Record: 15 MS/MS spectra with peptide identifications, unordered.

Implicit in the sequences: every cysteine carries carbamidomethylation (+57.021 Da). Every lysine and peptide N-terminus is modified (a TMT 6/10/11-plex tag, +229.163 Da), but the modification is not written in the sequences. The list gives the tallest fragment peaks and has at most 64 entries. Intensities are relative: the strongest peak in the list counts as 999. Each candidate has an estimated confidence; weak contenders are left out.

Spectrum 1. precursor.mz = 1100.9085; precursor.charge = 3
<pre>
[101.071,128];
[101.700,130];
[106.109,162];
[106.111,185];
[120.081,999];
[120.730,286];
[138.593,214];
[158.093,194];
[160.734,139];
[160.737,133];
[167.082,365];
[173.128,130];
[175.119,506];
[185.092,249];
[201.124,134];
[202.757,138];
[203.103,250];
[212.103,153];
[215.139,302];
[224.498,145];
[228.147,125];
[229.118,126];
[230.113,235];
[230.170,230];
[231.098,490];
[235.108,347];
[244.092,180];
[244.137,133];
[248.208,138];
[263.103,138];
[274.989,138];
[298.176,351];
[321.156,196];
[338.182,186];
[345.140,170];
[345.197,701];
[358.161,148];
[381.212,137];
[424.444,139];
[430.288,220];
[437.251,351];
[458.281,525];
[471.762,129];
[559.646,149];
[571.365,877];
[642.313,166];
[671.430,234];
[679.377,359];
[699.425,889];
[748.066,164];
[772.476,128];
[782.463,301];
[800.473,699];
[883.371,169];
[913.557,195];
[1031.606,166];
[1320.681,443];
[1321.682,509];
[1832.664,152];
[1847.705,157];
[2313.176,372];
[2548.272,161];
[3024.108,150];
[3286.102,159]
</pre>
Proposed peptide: DILQTLTELDFESFVPSLTQDLEVYR (confidence 90%)
Mods: only the fixed ones; Error: +0.6 ppm; Residues the ladder does not order: T7-V15, P16-D21, L22-E23
Ion assignments:
- 175.119: y(1)
- 338.182: y(2)
- 437.251: y(3)
- 679.377: y(5)
- 1320.681: y(11)
- 345.197: b(1)
- 458.281: b(2)
- 571.365: b(3)
- 699.425: b(4)
- 800.473: b(5)
- 913.557: b(6)
- 158.093: y(1)-NH3
- 321.156: y(2)-NH3
- 782.463: b(5)-H2O
- 430.288: a(2)
- 671.430: a(4)
- 772.476: a(5)
- 167.082: internal PS-H2O
- 173.128: internal SL-CO
- 185.092: internal PS
- 201.124: internal SL
- 203.103: internal TE-CO
- 212.103: internal QT-H2O
- 215.139: internal TL
- 229.118: internal LD
- 230.113: internal QT
- 231.098: internal TE
- 235.108: internal SF
- 244.092: internal QD
- 263.103: internal DF
- 298.176: internal PSL
- 345.140: internal TQD
- 358.161: internal ELD
- 642.313: internal PSLTQD
- 101.071: imm Q
- 120.081: imm F
- 230.170: cleaved tag
- 1321.682: y(11) M+1

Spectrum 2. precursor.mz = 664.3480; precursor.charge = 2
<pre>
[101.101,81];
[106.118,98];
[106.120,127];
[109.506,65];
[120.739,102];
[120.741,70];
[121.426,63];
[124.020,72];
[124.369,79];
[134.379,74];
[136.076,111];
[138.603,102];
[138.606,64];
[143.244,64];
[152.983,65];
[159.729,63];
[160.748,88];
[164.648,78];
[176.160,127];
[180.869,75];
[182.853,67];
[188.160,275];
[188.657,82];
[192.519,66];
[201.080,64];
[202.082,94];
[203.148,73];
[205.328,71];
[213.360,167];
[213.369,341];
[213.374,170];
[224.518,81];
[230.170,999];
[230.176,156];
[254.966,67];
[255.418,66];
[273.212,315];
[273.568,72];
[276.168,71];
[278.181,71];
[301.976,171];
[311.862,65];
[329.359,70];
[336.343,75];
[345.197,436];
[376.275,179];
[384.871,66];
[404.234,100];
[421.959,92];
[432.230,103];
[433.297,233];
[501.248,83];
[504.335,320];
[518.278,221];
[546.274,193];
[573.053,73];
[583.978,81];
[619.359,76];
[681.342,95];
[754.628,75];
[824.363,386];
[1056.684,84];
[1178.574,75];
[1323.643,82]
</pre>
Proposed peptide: DSNYDAGK (confidence 99%)
Mods: only the fixed ones; Error: -0.5 ppm; Residues the ladder does not order: none
Ion assignments:
- 376.275: y(1)
- 433.297: y(2)
- 504.335: y(3)
- 619.359: y(4)
- 345.197: b(1)
- 432.230: b(2)
- 546.274: b(3)
- 824.363: b(5)
- 404.234: a(2)
- 518.278: a(3)
- 136.076: imm Y
- 230.170: cleaved tag

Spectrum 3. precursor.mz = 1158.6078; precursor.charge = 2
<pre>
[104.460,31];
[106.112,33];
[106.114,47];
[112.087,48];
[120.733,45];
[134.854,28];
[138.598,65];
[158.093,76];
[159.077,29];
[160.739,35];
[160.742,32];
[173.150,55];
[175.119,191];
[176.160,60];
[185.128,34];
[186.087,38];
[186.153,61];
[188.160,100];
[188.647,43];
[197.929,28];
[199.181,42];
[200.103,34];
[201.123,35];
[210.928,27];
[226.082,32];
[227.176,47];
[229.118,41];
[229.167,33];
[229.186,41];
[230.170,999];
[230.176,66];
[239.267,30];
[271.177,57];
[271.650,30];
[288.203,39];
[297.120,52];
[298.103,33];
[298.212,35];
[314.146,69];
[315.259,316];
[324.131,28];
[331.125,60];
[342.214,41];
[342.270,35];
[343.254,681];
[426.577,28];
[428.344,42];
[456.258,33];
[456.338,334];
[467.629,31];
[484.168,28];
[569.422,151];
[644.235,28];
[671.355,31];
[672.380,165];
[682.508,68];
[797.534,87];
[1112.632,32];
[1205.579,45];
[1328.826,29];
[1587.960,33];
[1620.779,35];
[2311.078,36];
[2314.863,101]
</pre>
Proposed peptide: LIILDEADAMTNDAQNALR (confidence 99%)
Mods: only the fixed ones; Error: +0.7 ppm; Residues the ladder does not order: E6-D8, A9-D13, A14-A17
Ion assignments:
- 175.119: y(1)
- 288.203: y(2)
- 672.380: y(6)
- 343.254: b(1)
- 456.338: b(2)
- 569.422: b(3)
- 682.508: b(4)
- 797.534: b(5)
- 1112.632: b(8)
- 158.093: y(1)-NH3
- 271.177: y(2)-NH3
- 342.214: y(3)-NH3
- 456.258: y(4)-NH3
- 315.259: a(1)
- 428.344: a(2)
- 185.128: internal AL
- 186.087: internal NA
- 199.181: internal II-CO
- 200.103: internal AQ
- 201.123: internal LD-CO
- 227.176: internal II
- 229.118: internal LD
- 314.146: internal AQN
- 331.125: internal TND
- 112.087: imm R-NH3
- 230.170: cleaved tag

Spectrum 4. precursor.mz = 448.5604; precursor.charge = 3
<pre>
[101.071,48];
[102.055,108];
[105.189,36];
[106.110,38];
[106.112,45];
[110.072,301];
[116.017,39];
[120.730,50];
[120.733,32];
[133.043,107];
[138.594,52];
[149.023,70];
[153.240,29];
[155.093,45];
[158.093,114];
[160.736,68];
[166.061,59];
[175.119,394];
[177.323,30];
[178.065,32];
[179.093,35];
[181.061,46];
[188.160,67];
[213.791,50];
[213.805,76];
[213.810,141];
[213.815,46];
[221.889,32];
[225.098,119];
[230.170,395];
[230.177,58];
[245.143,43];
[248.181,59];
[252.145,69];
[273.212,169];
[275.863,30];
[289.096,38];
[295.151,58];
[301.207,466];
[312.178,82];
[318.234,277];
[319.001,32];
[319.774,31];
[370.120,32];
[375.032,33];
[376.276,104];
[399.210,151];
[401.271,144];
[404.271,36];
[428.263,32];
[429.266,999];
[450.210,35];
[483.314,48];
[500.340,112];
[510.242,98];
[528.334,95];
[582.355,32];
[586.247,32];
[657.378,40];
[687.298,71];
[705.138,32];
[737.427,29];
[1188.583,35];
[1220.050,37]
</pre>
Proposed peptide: AQVECQSHR (confidence 99%)
Mods: only the fixed ones; Error: -1.6 ppm; Residues the ladder does not order: C5-Q6
Ion assignments:
- 175.119: y(1)
- 312.178: y(2)
- 399.210: y(3)
- 687.298: y(5)
- 301.207: b(1)
- 429.266: b(2)
- 528.334: b(3)
- 657.378: b(4)
- 158.093: y(1)-NH3
- 295.151: y(2)-NH3
- 510.242: y(4)-NH3
- 273.212: a(1)
- 401.271: a(2)
- 500.340: a(3)
- 225.098: internal SH
- 289.096: internal CQ
- 101.071: imm Q
- 102.055: imm E
- 110.072: imm H
- 133.043: imm C(cam)
- 230.170: cleaved tag

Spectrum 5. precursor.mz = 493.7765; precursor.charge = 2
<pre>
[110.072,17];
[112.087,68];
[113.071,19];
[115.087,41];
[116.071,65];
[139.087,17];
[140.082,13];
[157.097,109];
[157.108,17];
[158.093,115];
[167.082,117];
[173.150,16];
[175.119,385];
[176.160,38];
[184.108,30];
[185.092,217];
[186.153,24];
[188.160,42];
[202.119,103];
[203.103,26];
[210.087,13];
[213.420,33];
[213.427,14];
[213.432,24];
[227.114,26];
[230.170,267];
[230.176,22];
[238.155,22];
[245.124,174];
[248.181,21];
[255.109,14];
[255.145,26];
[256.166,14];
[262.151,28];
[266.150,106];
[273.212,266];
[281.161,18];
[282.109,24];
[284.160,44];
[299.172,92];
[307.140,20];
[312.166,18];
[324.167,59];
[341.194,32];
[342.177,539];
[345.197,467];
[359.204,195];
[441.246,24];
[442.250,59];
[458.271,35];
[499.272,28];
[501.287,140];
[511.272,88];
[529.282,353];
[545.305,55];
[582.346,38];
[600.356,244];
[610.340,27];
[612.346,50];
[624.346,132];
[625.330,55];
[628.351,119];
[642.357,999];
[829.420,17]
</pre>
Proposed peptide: DPSVPSR (confidence 99%)
Mods: only the fixed ones; Error: -1.1 ppm; Residues the ladder does not order: none
Ion assignments:
- 175.119: y(1)
- 262.151: y(2)
- 359.204: y(3)
- 458.271: y(4)
- 545.305: y(5)
- 642.357: y(6)
- 345.197: b(1)
- 442.250: b(2)
- 529.282: b(3)
- 628.351: b(4)
- 157.108: y(1)-H2O
- 158.093: y(1)-NH3
- 245.124: y(2)-NH3
- 341.194: y(3)-H2O
- 342.177: y(3)-NH3
- 441.246: y(4)-NH3
- 624.346: y(6)-H2O
- 625.330: y(6)-NH3
- 511.272: b(3)-H2O
- 610.340: b(4)-H2O
- 501.287: a(3)
- 600.356: a(4)
- 157.097: internal PS-CO
- 167.082: internal PS-H2O
- 185.092: internal PS
- 266.150: internal PSV-H2O
- 284.160: internal PSV
- 112.087: imm R-NH3
- 230.170: cleaved tag

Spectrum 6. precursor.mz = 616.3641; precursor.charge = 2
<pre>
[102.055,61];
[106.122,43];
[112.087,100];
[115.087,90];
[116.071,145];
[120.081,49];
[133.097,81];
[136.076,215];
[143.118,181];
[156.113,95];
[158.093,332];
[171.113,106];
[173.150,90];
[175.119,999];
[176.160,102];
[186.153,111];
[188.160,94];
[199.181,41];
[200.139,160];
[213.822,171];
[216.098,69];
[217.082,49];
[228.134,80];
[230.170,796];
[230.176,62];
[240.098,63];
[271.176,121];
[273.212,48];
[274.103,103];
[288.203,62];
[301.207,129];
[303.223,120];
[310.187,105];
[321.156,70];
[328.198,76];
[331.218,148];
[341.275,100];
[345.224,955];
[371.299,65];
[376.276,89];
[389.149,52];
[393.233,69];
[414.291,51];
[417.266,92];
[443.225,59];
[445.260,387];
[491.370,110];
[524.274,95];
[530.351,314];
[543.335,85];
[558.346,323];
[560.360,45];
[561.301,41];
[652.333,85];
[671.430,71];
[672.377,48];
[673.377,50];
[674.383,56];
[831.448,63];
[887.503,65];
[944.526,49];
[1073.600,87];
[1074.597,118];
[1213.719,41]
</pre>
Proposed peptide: TNIITDGLR (confidence 99%)
Mods: only the fixed ones; Error: +0.1 ppm; Residues the ladder does not order: T5-D6
Ion assignments:
- 175.119: y(1)
- 288.203: y(2)
- 345.224: y(3)
- 561.301: y(5)
- 674.383: y(6)
- 331.218: b(1)
- 445.260: b(2)
- 558.346: b(3)
- 671.430: b(4)
- 887.503: b(6)
- 944.526: b(7)
- 158.093: y(1)-NH3
- 271.176: y(2)-NH3
- 328.198: y(3)-NH3
- 443.225: y(4)-NH3
- 303.223: a(1)
- 417.266: a(2)
- 530.351: a(3)
- 143.118: internal GL-CO
- 171.113: internal GL
- 200.139: internal NI-CO
- 217.082: internal TD
- 228.134: internal NI
- 274.103: internal TDG
- 112.087: imm R-NH3
- 230.170: cleaved tag

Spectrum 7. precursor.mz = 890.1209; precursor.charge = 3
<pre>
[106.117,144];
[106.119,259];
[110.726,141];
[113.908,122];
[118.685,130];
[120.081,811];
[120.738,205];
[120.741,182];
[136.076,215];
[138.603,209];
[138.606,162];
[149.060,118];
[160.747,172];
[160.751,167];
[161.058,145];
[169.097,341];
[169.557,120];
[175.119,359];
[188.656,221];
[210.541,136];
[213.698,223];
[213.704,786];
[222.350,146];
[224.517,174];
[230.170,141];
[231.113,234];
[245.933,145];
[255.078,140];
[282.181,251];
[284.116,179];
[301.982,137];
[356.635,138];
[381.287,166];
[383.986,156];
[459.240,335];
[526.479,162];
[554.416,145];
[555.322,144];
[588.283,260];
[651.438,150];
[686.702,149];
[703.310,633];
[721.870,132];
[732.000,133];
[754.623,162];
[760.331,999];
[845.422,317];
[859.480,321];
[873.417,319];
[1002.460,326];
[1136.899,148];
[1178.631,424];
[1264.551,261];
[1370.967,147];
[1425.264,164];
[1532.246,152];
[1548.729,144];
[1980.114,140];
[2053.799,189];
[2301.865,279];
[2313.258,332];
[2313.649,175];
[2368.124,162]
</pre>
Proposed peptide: NDEDGLEFDLIGVYPAIANAFR (confidence 90%)
Mods: only the fixed ones; Error: +0.9 ppm; Residues the ladder does not order: N1-D2, F8-D9, G12-Y14, P15-F21
Ion assignments:
- 175.119: y(1)
- 859.480: y(8)
- 1178.631: y(11)
- 459.240: b(2)
- 588.283: b(3)
- 703.310: b(4)
- 760.331: b(5)
- 873.417: b(6)
- 1002.460: b(7)
- 1264.551: b(9)
- 845.422: a(6)
- 282.181: internal PAI
- 120.081: imm F
- 136.076: imm Y
- 230.170: cleaved tag

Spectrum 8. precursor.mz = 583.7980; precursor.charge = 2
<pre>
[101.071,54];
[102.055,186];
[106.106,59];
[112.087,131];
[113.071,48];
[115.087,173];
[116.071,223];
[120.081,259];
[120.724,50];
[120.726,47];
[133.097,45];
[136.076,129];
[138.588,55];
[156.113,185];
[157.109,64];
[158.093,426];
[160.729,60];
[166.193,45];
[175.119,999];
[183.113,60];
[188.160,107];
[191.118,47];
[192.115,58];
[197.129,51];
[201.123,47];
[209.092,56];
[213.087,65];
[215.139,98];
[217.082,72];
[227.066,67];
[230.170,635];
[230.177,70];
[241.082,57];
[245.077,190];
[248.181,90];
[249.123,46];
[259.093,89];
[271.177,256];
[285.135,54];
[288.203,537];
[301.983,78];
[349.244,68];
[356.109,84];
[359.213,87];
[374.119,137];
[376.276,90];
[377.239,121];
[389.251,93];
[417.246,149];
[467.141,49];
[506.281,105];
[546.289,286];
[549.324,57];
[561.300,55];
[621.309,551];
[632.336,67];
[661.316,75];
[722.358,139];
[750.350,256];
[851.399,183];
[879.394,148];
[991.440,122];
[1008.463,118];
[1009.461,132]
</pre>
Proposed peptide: FEDEELR (confidence 99%)
Mods: only the fixed ones; Error: -0.3 ppm; Residues the ladder does not order: none
Ion assignments:
- 175.119: y(1)
- 288.203: y(2)
- 417.246: y(3)
- 546.289: y(4)
- 661.316: y(5)
- 377.239: b(1)
- 506.281: b(2)
- 621.309: b(3)
- 750.350: b(4)
- 879.394: b(5)
- 157.109: y(1)-H2O
- 158.093: y(1)-NH3
- 271.177: y(2)-NH3
- 349.244: a(1)
- 722.358: a(4)
- 851.399: a(5)
- 217.082: internal ED-CO
- 227.066: internal ED-H2O
- 241.082: internal EE-H2O
- 245.077: internal ED
- 259.093: internal EE
- 356.109: internal EDE-H2O
- 374.119: internal EDE
- 102.055: imm E
- 112.087: imm R-NH3
- 120.081: imm F
- 230.170: cleaved tag

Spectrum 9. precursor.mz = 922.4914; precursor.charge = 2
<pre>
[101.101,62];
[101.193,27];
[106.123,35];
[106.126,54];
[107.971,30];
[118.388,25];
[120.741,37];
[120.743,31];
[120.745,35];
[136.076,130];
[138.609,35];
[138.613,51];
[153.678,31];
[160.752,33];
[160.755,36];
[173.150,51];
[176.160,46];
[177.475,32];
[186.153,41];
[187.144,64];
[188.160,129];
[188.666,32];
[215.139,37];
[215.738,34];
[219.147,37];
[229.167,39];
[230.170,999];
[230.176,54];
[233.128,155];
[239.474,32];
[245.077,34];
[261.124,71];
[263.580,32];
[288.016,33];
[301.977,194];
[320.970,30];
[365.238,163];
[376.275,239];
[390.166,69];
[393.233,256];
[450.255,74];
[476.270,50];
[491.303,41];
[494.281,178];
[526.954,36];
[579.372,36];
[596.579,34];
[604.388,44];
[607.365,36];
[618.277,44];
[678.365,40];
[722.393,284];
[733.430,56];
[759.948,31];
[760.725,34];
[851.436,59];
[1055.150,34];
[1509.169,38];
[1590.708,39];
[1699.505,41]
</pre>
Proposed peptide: YTLDEPYELDK (confidence 99%)
Mods: only the fixed ones; Error: +1.4 ppm; Residues the ladder does not order: P6-Y7
Ion assignments:
- 376.275: y(1)
- 491.303: y(2)
- 604.388: y(3)
- 733.430: y(4)
- 393.233: b(1)
- 494.281: b(2)
- 607.365: b(3)
- 722.393: b(4)
- 851.436: b(5)
- 476.270: b(2)-H2O
- 365.238: a(1)
- 579.372: a(3)
- 390.166: internal EPY
- 618.277: internal PYELD
- 136.076: imm Y
- 230.170: cleaved tag

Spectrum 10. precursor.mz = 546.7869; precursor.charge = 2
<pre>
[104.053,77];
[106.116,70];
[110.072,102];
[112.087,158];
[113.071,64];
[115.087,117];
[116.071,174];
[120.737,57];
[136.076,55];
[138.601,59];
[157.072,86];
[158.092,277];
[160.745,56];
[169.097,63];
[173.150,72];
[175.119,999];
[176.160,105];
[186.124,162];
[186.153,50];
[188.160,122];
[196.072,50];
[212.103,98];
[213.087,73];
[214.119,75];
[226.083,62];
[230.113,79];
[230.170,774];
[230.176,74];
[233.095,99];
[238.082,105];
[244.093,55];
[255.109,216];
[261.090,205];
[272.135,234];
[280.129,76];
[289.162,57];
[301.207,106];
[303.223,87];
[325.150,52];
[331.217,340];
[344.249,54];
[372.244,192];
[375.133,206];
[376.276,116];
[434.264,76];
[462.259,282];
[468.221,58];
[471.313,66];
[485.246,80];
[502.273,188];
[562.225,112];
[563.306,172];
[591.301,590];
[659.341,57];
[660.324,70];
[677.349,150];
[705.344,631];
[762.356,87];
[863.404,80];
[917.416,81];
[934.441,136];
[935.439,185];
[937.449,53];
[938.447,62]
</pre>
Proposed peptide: TMENVNR (confidence 99%)
Mods: only the fixed ones; Error: -0.4 ppm; Residues the ladder does not order: none
Ion assignments:
- 175.119: y(1)
- 289.162: y(2)
- 502.273: y(4)
- 762.356: y(6)
- 331.217: b(1)
- 462.259: b(2)
- 591.301: b(3)
- 705.344: b(4)
- 158.092: y(1)-NH3
- 272.135: y(2)-NH3
- 485.246: y(4)-NH3
- 303.223: a(1)
- 434.264: a(2)
- 563.306: a(3)
- 677.349: a(4)
- 186.124: internal NV-CO
- 214.119: internal NV
- 226.083: internal EN-H2O
- 233.095: internal ME-CO
- 244.093: internal EN
- 261.090: internal ME
- 375.133: internal MEN
- 104.053: imm M
- 112.087: imm R-NH3
- 230.170: cleaved tag

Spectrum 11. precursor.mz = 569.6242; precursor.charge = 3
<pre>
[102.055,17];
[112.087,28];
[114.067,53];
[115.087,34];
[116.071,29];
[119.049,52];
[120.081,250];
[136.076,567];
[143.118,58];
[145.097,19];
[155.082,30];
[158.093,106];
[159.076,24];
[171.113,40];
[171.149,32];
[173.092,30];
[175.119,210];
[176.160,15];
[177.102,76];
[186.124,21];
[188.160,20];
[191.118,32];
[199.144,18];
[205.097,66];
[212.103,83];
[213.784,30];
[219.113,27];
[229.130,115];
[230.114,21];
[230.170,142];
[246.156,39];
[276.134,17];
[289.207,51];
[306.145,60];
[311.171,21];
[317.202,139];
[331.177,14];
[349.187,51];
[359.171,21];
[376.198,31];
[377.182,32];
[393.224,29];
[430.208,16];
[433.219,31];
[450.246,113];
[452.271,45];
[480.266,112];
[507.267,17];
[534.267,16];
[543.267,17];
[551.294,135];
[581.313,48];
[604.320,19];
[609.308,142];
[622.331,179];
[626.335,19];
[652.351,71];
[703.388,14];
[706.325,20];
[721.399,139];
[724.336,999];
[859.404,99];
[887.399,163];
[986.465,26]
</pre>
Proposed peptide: SYEDYVVATGFAR (confidence 99%)
Mods: only the fixed ones; Error: -0.4 ppm; Residues the ladder does not order: none
Ion assignments:
- 175.119: y(1)
- 246.156: y(2)
- 393.224: y(3)
- 450.246: y(4)
- 551.294: y(5)
- 622.331: y(6)
- 721.399: y(7)
- 317.202: b(1)
- 480.266: b(2)
- 609.308: b(3)
- 724.336: b(4)
- 887.399: b(5)
- 986.465: b(6)
- 158.093: y(1)-NH3
- 229.130: y(2)-NH3
- 376.198: y(3)-NH3
- 433.219: y(4)-NH3
- 534.267: y(5)-NH3
- 604.320: y(6)-H2O
- 703.388: y(7)-H2O
- 706.325: b(4)-H2O
- 289.207: a(1)
- 452.271: a(2)
- 581.313: a(3)
- 859.404: a(5)
- 143.118: internal VA-CO
- 145.097: internal AT-CO
- 155.082: internal AT-H2O
- 159.076: internal TG
- 171.113: internal VA
- 171.149: internal VV-CO
- 173.092: internal AT
- 177.102: internal GF-CO
- 191.118: internal FA-CO
- 199.144: internal VV
- 205.097: internal GF
- 212.103: internal ATG-H2O
- 219.113: internal FA
- 230.114: internal ATG
- 276.134: internal GFA
- 306.145: internal TGF
- 377.182: internal ATGF
- 102.055: imm E
- 112.087: imm R-NH3
- 120.081: imm F
- 136.076: imm Y
- 230.170: cleaved tag

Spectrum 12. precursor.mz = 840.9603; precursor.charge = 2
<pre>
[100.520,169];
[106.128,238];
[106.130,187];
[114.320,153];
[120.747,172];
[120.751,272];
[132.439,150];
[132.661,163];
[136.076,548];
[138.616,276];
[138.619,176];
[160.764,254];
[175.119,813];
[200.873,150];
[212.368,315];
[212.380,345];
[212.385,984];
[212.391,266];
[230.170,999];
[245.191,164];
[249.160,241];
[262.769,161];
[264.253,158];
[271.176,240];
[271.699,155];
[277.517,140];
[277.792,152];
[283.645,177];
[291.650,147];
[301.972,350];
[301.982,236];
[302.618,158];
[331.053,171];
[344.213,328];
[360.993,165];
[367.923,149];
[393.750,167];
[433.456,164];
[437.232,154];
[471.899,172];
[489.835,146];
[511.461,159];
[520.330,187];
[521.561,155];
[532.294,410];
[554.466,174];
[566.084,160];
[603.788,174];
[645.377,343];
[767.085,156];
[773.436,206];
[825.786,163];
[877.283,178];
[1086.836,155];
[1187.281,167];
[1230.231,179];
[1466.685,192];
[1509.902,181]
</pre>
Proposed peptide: NSTLQSEALGYLR (confidence 90%)
Mods: only the fixed ones; Error: +0.9 ppm; Residues the ladder does not order: S2-T3, S6-L12
Ion assignments:
- 175.119: y(1)
- 344.213: b(1)
- 532.294: b(3)
- 645.377: b(4)
- 773.436: b(5)
- 271.176: y(2)-NH3
- 136.076: imm Y
- 230.170: cleaved tag

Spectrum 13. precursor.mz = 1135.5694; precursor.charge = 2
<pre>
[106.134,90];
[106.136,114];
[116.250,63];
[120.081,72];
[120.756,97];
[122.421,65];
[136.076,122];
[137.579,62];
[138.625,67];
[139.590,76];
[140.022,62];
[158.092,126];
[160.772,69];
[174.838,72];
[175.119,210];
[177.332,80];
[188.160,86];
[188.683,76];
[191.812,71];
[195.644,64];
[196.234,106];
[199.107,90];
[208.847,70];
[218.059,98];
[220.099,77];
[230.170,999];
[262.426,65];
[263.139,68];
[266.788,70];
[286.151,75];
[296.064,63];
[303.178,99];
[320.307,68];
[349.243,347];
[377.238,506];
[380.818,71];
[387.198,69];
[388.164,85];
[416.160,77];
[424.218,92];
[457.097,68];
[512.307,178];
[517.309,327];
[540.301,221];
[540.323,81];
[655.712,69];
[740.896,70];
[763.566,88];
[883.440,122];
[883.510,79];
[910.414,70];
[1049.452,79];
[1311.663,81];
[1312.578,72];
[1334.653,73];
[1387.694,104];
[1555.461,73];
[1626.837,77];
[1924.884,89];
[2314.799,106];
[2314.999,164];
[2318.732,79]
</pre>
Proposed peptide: FYVEDPTGCVQLDLTGAR (confidence 90%)
Mods: only the fixed ones; Error: -0.4 ppm; Residues the ladder does not order: V3-D5, P6-D13, L14-T15, G16-A17
Ion assignments:
- 175.119: y(1)
- 303.178: y(3)
- 517.309: y(5)
- 1387.694: y(13)
- 377.238: b(1)
- 540.301: b(2)
- 883.440: b(5)
- 158.092: y(1)-NH3
- 286.151: y(3)-NH3
- 387.198: y(4)-NH3
- 349.243: a(1)
- 512.307: a(2)
- 388.164: internal CVQ
- 416.160: internal PTGC
- 120.081: imm F
- 136.076: imm Y
- 230.170: cleaved tag

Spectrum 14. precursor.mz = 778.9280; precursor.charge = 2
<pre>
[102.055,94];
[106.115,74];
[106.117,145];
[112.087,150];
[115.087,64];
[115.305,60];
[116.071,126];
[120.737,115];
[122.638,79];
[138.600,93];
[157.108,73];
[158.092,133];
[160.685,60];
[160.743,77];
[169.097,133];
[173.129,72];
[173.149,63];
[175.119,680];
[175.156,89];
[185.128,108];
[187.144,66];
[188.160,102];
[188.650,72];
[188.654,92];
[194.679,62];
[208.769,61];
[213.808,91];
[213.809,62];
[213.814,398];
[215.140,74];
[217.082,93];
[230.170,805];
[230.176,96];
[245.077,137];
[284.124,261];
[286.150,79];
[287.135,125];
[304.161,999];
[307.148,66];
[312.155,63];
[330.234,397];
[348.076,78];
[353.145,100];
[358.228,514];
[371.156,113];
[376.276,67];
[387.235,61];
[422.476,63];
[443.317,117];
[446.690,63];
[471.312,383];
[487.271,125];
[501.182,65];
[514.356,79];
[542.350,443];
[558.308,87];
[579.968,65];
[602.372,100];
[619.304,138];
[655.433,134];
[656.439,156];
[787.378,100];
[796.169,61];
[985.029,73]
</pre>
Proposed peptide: QLALPADSIDER (confidence 99%)
Mods: only the fixed ones; Error: +0.4 ppm; Residues the ladder does not order: P5-D7, S8-D10
Ion assignments:
- 175.119: y(1)
- 304.161: y(2)
- 619.304: y(5)
- 358.228: b(1)
- 471.312: b(2)
- 542.350: b(3)
- 655.433: b(4)
- 157.108: y(1)-H2O
- 158.092: y(1)-NH3
- 286.150: y(2)-H2O
- 287.135: y(2)-NH3
- 330.234: a(1)
- 443.317: a(2)
- 514.356: a(3)
- 169.097: internal PA
- 185.128: internal LA
- 217.082: internal DE-CO
- 245.077: internal DE
- 284.124: internal PAD
- 371.156: internal PADS
- 102.055: imm E
- 112.087: imm R-NH3
- 230.170: cleaved tag

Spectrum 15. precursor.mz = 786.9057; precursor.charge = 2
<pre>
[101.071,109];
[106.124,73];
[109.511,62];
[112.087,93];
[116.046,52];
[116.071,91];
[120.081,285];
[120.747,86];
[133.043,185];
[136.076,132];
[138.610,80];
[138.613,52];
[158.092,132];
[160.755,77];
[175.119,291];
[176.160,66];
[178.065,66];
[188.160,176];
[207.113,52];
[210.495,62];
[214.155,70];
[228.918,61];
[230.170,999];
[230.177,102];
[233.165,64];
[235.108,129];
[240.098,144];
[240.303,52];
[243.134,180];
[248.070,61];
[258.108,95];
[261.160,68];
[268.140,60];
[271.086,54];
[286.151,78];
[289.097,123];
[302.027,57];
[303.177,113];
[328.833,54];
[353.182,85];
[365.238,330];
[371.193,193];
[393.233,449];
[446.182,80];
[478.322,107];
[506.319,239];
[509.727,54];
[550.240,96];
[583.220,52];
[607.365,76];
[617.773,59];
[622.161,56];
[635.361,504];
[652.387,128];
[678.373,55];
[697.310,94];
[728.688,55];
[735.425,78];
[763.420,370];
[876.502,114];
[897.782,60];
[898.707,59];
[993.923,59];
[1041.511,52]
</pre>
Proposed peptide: YLEQIFSCQR (confidence 99%)
Mods: only the fixed ones; Error: -0.0 ppm; Residues the ladder does not order: S7-C8
Ion assignments:
- 175.119: y(1)
- 303.177: y(2)
- 550.240: y(4)
- 697.310: y(5)
- 393.233: b(1)
- 506.319: b(2)
- 635.361: b(3)
- 763.420: b(4)
- 876.502: b(5)
- 158.092: y(1)-NH3
- 286.151: y(2)-NH3
- 446.182: y(3)-NH3
- 365.238: a(1)
- 478.322: a(2)
- 607.365: a(3)
- 735.425: a(4)
- 207.113: internal FS-CO
- 233.165: internal IF-CO
- 235.108: internal FS
- 240.098: internal EQ-H2O
- 243.134: internal LE
- 248.070: internal SC
- 258.108: internal EQ
- 261.160: internal IF
- 289.097: internal CQ
- 353.182: internal LEQ-H2O
- 371.193: internal LEQ
- 101.071: imm Q
- 112.087: imm R-NH3
- 120.081: imm F
- 133.043: imm C(cam)
- 136.076: imm Y
- 230.170: cleaved tag

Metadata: The specimen is from Drosophila melanogaster. The sample: material: whole embryos; time: 3-5 h after egg laying (post-MZT); extract: iPOND streptavidin pull-down of EdU-labelled nascent chromatin; multiplexed conditions: EdU pulse and thymidine chase replicates. Digestion: trypsin. Peptide fragmentation: HCD.